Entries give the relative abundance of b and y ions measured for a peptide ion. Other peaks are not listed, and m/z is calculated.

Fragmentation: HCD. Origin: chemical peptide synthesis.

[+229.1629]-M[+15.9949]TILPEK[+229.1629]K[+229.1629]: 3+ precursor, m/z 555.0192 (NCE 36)
peak 367.270 I=300 y2++
peak 376.276 I=150 y1
peak 377.206 I=100 b1
peak 431.792 I=20 y3++
peak 478.253 I=60 b2
peak 480.318 I=820 y4++
peak 536.860 I=300 y5++
peak 591.337 I=80 b3
peak 593.402 I=1000 y6++
peak 643.926 I=380 y7++
peak 704.421 I=90 b4
peak 733.534 I=50 y2
peak 862.576 I=40 y3
peak 930.517 I=20 b6
peak 959.629 I=490 y4
peak 1072.713 I=90 y5
peak 1185.797 I=10 y6

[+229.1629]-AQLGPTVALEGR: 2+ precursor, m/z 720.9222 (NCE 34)
peak 175.119 I=280 y1
peak 232.140 I=1000 y2
peak 301.207 I=680 b1
peak 361.183 I=90 y3
peak 429.266 I=960 b2
peak 474.267 I=90 y4
peak 542.350 I=500 b3
peak 545.304 I=130 y5
peak 599.371 I=390 b4
peak 644.373 I=60 y6
peak 696.424 I=20 b5
peak 745.420 I=30 y7
peak 797.472 I=190 b6
peak 842.473 I=210 y8
peak 896.540 I=170 b7
peak 899.495 I=540 y9
peak 967.577 I=240 b8
peak 1012.579 I=260 y10
peak 1080.661 I=90 b9
peak 1140.637 I=190 y11
peak 1209.704 I=130 b10
peak 1266.725 I=50 b11

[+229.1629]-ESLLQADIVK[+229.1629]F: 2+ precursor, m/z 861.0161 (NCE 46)
peak 359.213 I=700 b1
peak 446.245 I=1000 b2
peak 523.344 I=240 y2
peak 559.329 I=630 b3
peak 622.413 I=90 y3
peak 672.413 I=300 b4
peak 735.497 I=60 y4
peak 800.472 I=160 b5
peak 850.524 I=20 y5
peak 871.509 I=40 b6
peak 921.561 I=20 y6
peak 986.536 I=280 b7
peak 1099.620 I=20 b8

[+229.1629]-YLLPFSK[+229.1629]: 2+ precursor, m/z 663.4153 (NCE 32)
peak 354.218 I=20 y4++
peak 376.276 I=80 y1
peak 393.234 I=320 b1
peak 463.308 I=90 y2
peak 506.318 I=500 b2
peak 610.376 I=50 y3
peak 619.402 I=720 b3
peak 707.429 I=1000 y4
peak 820.513 I=170 y5
peak 863.523 I=20 b5
peak 933.597 I=100 y6
peak 950.555 I=10 b6